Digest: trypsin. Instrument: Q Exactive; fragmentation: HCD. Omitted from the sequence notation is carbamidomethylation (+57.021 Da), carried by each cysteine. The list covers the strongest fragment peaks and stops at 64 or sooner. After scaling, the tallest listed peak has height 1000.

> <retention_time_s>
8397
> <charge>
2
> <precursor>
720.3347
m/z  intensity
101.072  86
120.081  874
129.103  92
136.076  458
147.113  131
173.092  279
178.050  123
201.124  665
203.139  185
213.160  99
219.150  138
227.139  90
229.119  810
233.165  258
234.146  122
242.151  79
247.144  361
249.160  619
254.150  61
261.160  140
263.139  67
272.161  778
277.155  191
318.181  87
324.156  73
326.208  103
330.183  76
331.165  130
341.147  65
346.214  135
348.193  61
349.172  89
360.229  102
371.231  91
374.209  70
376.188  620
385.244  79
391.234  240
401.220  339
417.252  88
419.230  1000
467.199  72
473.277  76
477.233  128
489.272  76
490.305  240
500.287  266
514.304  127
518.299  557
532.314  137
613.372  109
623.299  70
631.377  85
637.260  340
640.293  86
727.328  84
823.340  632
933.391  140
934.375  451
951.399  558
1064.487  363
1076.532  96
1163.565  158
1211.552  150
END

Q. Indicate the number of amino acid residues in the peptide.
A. Length: 11 residues.

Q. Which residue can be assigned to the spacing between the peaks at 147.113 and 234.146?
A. Observed 87.033, residue mass 87.032, matched to serine (S).

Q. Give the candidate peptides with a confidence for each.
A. DLFIQWCQDSK
Reliability: 99%
Next best: none found

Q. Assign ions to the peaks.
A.
y1+ 147.11
y2+ 234.15
y3+ 349.17
y4+ 477.23
y5+ 637.26
y6+ 823.34
y7+ 951.40
y8+ 1064.49
y9+ 1211.55
b2+ 229.12
b3+ 376.19
b4+ 489.27
y1-H2O+ 129.10
y3-H2O+ 331.17
y7-H2O+ 933.39
y7-NH3+ 934.38
y7-H2O++ 467.20
a2+ 201.12
a3+ 348.19
int LF-CO 233.17
int IQ 242.15
int LF 261.16
Q immonium 101.07
F immonium 120.08

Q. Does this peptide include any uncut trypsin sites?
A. The peptide contains none.

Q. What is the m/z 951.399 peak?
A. m/z 951.399 is labelled y7+, which refers to the last 7 residues (QWCQDSK), charge 1+.

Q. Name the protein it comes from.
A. Cleavage and polyadenylation specificity factor subunit 2 (CPSF2, F1NMN0, Gallus gallus), residues 340 to 350 (shared; other genes: 1).

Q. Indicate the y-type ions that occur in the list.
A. y1, y2, y3, y4, y5, y6, y7, y8 and y9.